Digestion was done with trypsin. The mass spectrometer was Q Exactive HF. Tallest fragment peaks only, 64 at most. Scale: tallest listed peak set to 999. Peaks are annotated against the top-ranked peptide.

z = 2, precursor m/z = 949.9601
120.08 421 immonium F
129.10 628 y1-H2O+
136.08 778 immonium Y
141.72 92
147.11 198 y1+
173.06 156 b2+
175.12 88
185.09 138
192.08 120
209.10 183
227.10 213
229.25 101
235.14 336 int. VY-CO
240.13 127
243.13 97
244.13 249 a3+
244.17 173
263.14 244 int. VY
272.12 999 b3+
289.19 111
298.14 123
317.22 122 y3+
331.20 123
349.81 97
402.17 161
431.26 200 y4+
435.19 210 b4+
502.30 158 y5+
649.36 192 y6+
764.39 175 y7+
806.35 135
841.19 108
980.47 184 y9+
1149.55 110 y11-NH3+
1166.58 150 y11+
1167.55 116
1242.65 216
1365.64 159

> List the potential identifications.
DGVYVAQSVTDDFANGIK
ID confidence: 0.99